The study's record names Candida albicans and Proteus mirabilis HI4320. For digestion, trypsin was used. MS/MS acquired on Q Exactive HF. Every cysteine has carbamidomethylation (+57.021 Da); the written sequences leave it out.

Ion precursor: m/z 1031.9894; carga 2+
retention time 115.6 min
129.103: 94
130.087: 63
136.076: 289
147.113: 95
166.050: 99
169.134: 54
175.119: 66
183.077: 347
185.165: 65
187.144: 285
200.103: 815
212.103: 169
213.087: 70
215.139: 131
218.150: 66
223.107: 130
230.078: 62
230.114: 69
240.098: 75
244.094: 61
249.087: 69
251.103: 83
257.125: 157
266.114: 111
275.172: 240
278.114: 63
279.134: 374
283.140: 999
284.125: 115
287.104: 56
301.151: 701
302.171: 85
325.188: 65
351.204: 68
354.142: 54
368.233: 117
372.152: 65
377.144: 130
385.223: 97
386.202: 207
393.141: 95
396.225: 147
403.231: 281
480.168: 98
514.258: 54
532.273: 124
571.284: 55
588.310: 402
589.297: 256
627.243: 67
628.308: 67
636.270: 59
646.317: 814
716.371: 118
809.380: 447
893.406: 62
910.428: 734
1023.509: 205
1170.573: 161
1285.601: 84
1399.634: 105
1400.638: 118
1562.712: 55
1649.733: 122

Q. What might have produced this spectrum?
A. AQTISYNDFITYGGEQGAK
Chance of being right: 0.99

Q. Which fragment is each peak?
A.
y1-H2O: 129.103
y1-NH3: 130.087
Y immonium: 136.076
y1: 147.113
b2-NH3: 183.077
internal TI-CO: 187.144
b2: 200.103
internal QT-H2O: 212.103
internal TI: 215.139
y2: 218.150
internal SY-CO: 223.107
internal ND: 230.078
internal QT: 230.114
internal GGE: 244.094
internal SY: 251.103
internal QGA: 257.125
y3: 275.172
internal YN: 278.114
b3-H2O: 283.140
b3-NH3: 284.125
b3: 301.151
internal TIS: 302.171
internal GGEQ: 372.152
internal NDF: 377.144
y4-NH3: 386.202
internal YND: 393.141
b4-H2O: 396.225
y4: 403.231
y5-H2O: 514.258
y5: 532.273
y6-H2O: 571.284
y6: 589.297
y7-H2O: 628.308
y7: 646.317
y8: 809.380
b8: 893.406
y9: 910.428
y10: 1023.509
y11: 1170.573
y12: 1285.601
y13: 1399.634
b12-NH3: 1400.638
y14: 1562.712
y15: 1649.733